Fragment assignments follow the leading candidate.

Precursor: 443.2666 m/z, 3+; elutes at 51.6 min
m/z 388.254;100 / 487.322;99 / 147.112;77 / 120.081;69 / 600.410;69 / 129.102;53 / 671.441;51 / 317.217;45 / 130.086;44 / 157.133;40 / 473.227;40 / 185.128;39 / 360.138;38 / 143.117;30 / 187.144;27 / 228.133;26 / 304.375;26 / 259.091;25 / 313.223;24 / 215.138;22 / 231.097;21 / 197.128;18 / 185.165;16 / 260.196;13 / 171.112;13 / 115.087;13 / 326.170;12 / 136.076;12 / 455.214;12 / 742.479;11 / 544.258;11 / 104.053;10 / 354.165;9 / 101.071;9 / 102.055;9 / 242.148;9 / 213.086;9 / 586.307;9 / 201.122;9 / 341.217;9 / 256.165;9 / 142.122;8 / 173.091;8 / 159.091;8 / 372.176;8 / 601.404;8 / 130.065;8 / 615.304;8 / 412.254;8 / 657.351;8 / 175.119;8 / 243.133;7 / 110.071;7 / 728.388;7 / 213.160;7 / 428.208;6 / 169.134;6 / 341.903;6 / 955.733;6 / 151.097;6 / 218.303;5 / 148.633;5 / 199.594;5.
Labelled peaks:
| m/z | ion |
|---|---|
| 102.055 | immonium E |
| 129.102 | y1-H2O |
| 130.086 | y1-NH3 |
| 143.117 | int(VA-CO) |
| 147.112 | y1 |
| 157.133 | int(IA-CO) |
| 171.112 | int(VA) |
| 185.128 | int(IA) |
| 185.165 | int(LV-CO) |
| 187.144 | a2 |
| 197.128 | b2-H2O |
| 213.086 | int(TE-H2O) |
| 213.160 | int(LV) |
| 215.138 | b2 |
| 228.133 | int(VAG) |
| 231.097 | int(TE) |
| 242.148 | int(AGI) |
| 243.133 | int(EI) |
| 256.165 | int(IAA) |
| 259.091 | int(EE) |
| 260.196 | y2 |
| 317.217 | y3 |
| 326.170 | b3-H2O |
| 341.217 | int(LVAG) |
| 354.165 | int(EEI-H2O) |
| 360.138 | int(TEE) |
| 372.176 | int(EEI) |
| 388.254 | y4 |
| 455.214 | b4-H2O |
| 473.227 | b4 |
| 487.322 | y5 |
| 586.307 | b5 |
| 600.410 | y6 |
| 657.351 | b6 |
| 671.441 | y7 |
| 742.479 | y8 |
Candidate: LTEEIAALVAGIK
Est. probability: 99%
Also possible: none found
Modified residues: none | Theoretical neutral mass: 1326.7759 Da | Precursor mass error: +1.6 ppm | Intensity explained: 77% | Protein match: Uncharacterized protein (PCOR1329_LOCUS11266, A0ABN9QEU9) | Location: 83-95 | Precursor neutral mass: 1326.778 Da

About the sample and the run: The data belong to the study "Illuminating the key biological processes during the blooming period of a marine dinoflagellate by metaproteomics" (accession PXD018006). The biological material was derived from Prorocentrum donghaiense. Recorded for this sample: material: cells (field phytoplankton); setting: coastal sea, dinoflagellate bloom area; extract: tryptic peptides, high-pH reversed-phase fraction. Proteolysis: trypsin. Fragmentation was carried out by HCD, with Q Exactive HF as the instrument.